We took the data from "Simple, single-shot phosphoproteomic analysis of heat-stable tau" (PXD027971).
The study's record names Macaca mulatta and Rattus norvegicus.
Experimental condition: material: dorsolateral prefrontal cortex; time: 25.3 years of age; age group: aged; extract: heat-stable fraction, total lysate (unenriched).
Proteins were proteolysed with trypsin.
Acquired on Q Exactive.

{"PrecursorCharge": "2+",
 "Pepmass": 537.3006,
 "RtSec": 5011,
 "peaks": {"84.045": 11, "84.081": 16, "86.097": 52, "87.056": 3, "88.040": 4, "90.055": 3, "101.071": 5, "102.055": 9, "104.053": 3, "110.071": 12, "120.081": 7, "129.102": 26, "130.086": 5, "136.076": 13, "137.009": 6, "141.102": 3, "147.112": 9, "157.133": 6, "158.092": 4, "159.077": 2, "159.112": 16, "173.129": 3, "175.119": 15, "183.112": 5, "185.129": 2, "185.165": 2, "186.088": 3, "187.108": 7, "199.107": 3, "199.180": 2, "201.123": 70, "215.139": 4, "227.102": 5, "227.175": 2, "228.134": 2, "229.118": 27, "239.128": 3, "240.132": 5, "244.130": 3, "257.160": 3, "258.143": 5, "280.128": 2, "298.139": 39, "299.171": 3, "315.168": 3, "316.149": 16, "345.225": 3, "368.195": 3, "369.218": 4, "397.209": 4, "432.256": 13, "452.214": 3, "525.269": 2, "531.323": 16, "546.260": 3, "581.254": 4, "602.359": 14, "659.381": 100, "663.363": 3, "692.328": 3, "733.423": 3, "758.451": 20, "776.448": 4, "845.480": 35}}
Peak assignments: y1 +R (175.119); y3 +AV (345.225); y4 +S (432.256); y5 +V (531.323); y6 +A (602.359); y7 +G (659.381); y8 +V (758.451); y9 +S (845.480); b2 +DL (229.118); b3 +S (316.149); y1-NH3 (158.092); y2-NH3 (257.160); b3-H2O (298.139); b4-H2O (397.209); b6-H2O (525.269); a1 (88.040); a2 (201.123); internal SA (159.077); internal SV-CO (159.112); internal SV (187.108); internal VGA (228.134); internal AVS-H2O (240.132); internal SVG (244.130); internal AVS (258.143); internal SVGA (315.168); imm. L/I (86.097)
Hits:
* DLSVGAVSAVR	confident
Modifications: none; Chemical formula: C45H80N14O16; Precursor error: -1.0 ppm; Protein match: Isoaspartyl peptidase/L-asparaginase (ASRGL1, F6SYY2); Position in protein: 86-96; Precursor neutral mass: 1072.587 Da; Order not shown by the fragments: D1-L2, A9-V10